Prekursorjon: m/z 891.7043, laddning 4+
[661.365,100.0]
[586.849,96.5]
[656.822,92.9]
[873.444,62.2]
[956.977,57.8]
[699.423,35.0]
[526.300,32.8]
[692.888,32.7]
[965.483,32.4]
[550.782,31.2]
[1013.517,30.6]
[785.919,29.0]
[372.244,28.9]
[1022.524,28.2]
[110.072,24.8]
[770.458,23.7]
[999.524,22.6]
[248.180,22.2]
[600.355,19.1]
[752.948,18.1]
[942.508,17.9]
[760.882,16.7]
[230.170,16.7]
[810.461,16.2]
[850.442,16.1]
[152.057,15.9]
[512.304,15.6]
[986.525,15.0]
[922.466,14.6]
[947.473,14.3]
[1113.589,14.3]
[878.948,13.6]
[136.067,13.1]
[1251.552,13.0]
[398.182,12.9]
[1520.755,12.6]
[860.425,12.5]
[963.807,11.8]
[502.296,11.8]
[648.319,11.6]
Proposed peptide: [+229.1629]-VK[+229.1629]LEEDPDGEEGSSIPWNHLPDPEIFR (high)
PTMs: a TMT 6/10/11-plex tag on the N-terminus and a TMT 6/10/11-plex tag on K2
Molecular formula: C154[13C]8H245N37[15N]2O51
Share of listed intensity explained: 53%
Bond coverage: 10 of 26
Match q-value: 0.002
Neutral mass: 3562.788 Da
Stretches of unproven order: V1-D6, P7-D8, G9-E10, S14-I15, P16-H19, P21-D22, P23-R27
What each peak is: immonium H at 110.072, tag ion at 230.170, int(PWN) at 398.182, b(6)++ at 586.849, int(PWNHL) at 648.319, y(5) at 661.365, b(8)++ at 692.888, y(12)++ at 760.882, b(10)++ at 785.919, b(11)++ at 850.442, y(7) at 873.444, b(12)++ at 878.948, b(13)++ at 922.466, b(14)-H2O++ at 956.977, y(8) at 986.525, b(15)-H2O++ at 1013.517, b(15)++ at 1022.524, y(12) at 1520.755

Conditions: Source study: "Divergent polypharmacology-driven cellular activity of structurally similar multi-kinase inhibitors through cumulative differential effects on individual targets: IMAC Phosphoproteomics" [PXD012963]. The biological material was derived from Homo sapiens. H1155 cells treated 3 h with 1 µM drug or DMSO; TMT 6-plex labelling, basic pH reversed-phase fractionation into 12 fractions, IMAC phosphopeptide enrichment; nano C18 LC, 120 min gradient, Q Exactive Plus data-dependent MS/MS. The sample: strain: NCI-H1155; material: cells; health: lung cancer cell line; dose: 1 µM; time: 3 h; extract: IMAC phosphopeptide enrichment; tmt channels: DMSO vehicle, foretinib, cabozantinib (duplicates each). The protease here was trypsin.